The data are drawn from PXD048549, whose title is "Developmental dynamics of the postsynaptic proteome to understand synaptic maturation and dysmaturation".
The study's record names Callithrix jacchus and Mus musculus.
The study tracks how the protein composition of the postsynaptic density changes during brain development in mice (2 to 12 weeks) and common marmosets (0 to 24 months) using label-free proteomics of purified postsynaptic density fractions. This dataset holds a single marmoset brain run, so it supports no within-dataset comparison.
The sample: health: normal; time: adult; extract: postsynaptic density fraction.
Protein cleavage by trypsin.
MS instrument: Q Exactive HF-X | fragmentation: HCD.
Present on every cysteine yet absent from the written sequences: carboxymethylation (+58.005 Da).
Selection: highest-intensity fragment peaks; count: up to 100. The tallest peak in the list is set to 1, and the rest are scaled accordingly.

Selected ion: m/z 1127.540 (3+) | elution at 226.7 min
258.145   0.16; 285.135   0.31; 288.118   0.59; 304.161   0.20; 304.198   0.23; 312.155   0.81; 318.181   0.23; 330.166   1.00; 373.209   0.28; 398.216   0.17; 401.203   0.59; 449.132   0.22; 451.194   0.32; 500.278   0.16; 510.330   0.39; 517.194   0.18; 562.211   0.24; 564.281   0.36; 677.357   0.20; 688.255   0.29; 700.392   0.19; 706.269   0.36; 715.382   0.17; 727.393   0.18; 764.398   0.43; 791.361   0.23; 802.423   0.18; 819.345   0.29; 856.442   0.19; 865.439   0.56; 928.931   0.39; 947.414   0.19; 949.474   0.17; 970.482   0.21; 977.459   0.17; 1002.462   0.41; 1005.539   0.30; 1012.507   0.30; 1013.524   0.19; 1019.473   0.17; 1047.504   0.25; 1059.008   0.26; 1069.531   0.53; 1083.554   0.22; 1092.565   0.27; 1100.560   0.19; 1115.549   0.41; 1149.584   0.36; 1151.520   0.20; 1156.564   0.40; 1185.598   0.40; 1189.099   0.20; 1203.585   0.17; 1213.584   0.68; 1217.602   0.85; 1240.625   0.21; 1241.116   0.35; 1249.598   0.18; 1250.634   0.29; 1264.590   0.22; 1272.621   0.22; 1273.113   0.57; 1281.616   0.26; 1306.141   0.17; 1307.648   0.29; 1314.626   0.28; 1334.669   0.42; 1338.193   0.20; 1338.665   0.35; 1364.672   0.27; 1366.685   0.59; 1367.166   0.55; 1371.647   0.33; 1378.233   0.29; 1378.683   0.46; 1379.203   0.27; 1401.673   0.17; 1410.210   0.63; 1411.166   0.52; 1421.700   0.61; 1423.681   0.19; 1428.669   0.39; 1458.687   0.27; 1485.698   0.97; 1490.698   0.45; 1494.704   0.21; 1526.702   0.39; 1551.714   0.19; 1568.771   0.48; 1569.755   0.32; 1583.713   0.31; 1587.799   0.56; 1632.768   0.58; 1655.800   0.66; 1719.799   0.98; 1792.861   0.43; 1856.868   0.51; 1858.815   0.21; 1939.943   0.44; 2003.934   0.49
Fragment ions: SGL internal (258.145), FH internal (285.135), TDA internal (288.118), y2 (304.161), b3-H2O (312.155), GFL internal (318.181), b3 (330.166), a4 (373.209), IFH internal (398.216), b4 (401.203), TDAC internal (449.132), y3 (451.194), y4-CH4SO (500.278), b5 (562.211), y4 (564.281), y5 (677.357), b7-H2O (688.255), b7 (706.269), y6 (764.398), a8 (791.361), b8 (819.345), y7 (865.439), y18^2+ (928.931), b9 (947.414), y19^2+ (1002.462), y9-CH4SO (1005.539), y8 (1012.507), y20^2+ (1059.008), y9 (1069.531), y21-CH4SO^2+ (1083.554), y10-CH4SO (1092.565), y21^2+ (1115.549), y11-CH4SO (1149.584), b11 (1151.520), y10 (1156.564), y23-CH4SO^2+ (1185.598), y22^2+ (1189.099), y11 (1213.584), y23^2+ (1217.602), b25-H2O^2+ (1249.598), y12-CH4SO (1250.634), b12 (1264.590), y24-H2O^2+ (1272.621), y24-NH3^2+ (1273.113), y24^2+ (1281.616), y13-CH4SO (1307.648), y12 (1314.626), y26-CH4SO^2+ (1334.669), y25^2+ (1338.193), y14-CH4SO (1364.672), y26^2+ (1366.685), y13 (1371.647), y27-NH3^2+ (1401.673), y27^2+ (1410.210), y15-CH4SO (1421.700), y14 (1428.669), y15 (1485.698), y28^2+ (1490.698), y16-CH4SO (1568.771), y30^2+ (1583.713), y16 (1632.768), y17-CH4SO (1655.800), y17 (1719.799), y18-CH4SO (1792.861), y18 (1856.868), y19 (2003.934)
Sequence: LTDACSGLQGFLIFHSFGGGTGSGFTSLLM(+15.99)ER
Confidence in the match: near certain, 99%
Modified residues: oxidation on M30; Monoisotopic mass: 3379.5853 Da; Bond coverage: 29 of 31; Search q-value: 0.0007; Observed mass: 3379.598 Da